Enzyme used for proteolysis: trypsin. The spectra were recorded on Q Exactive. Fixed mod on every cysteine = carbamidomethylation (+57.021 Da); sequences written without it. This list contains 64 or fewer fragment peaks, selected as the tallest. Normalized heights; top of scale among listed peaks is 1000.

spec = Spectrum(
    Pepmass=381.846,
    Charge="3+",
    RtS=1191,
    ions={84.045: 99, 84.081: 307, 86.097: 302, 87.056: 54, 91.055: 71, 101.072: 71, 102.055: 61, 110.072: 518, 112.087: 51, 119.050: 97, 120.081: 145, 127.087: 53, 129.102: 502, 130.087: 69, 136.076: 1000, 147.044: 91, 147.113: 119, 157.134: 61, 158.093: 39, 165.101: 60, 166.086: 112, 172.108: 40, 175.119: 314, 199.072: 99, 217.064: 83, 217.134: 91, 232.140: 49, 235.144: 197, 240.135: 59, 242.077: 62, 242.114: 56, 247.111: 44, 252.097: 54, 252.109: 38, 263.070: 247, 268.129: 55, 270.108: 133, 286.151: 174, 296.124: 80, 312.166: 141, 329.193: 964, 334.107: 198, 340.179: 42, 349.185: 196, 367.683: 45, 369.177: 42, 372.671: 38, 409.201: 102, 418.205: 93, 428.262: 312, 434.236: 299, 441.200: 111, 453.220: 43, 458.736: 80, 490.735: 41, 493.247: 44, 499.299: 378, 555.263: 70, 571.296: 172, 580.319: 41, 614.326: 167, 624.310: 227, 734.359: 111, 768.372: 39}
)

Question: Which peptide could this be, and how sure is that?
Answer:
  YVM[Oxidation]YHGTTR, firm

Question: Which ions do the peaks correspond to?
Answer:
ion	m/z
y1	175.119
y4	434.236
y5	571.296
y5²⁺	286.151
y6	734.359
y6²⁺	367.683
y7²⁺	441.200
y8²⁺	490.735
y1-NH3	158.093
y7-CH4SO²⁺	409.201
y8-CH4SO²⁺	458.736
a2	235.144
immonium H	110.072
immonium R-NH3	112.087
immonium Y	136.076